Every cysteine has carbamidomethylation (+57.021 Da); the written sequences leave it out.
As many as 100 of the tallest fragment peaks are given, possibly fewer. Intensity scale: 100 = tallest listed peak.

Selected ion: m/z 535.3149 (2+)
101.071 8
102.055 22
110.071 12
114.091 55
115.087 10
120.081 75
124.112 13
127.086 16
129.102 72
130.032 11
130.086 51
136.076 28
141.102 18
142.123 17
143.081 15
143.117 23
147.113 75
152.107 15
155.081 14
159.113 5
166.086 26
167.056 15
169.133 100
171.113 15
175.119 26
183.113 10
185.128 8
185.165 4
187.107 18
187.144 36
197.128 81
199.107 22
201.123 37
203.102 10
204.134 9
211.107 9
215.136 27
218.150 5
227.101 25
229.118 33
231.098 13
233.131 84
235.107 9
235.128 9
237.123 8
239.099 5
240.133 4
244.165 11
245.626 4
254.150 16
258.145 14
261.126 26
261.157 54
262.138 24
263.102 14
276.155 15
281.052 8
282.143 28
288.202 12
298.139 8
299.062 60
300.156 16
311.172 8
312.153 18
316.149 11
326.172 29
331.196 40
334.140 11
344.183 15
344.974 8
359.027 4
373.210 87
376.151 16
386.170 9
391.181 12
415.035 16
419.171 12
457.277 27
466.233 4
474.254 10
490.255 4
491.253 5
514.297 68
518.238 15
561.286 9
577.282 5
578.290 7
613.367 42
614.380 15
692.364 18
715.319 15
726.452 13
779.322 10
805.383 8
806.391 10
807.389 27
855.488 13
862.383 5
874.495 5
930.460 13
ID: LTEIVGPVGGK (prob. 0.99)
Elemental formula: C48H84N12O15
Calculated monoisotopic mass: 1068.6179 Da
Precursor error: -2.5 ppm
Intensity explained: 31%
Backbone bonds with an ion: 7 of 10
Protein: Argininosuccinate lyase (PHATRDRAFT_34526, B7FV31)
Protein's organism: Phaeodactylum tricornutum
Precursor neutral mass: 1068.615 Da
Order not shown by the fragments: L1-T2, I4-V5, P7-V8
Fragment assignments:
- 197.128: b2-H2O
- 147.113: y1
- 129.102: y1-H2O
- 514.297: y6
- 261.157: y3
- 130.086: y1-NH3
- 613.367: b6
- 187.144: a2
- 326.172: b3-H2O
- 215.136: b2
- 457.277: y5
- 102.055: Imm-E
- 187.107: y2-NH3
- 254.150: int VGP
- 344.183: b3
- 855.488: y9
- 726.452: y8
- 204.134: y2
- 311.172: int GPVG

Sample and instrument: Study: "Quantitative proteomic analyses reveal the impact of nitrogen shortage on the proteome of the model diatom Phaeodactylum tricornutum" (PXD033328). The sample was taken from Phaeodactylum tricornutum. Experimental condition: strain: Pt1 CCMP2561; material: cells; time: 7 days. Protein digestion was performed with trypsin. Instrument = Q Exactive HF; fragmentation = HCD.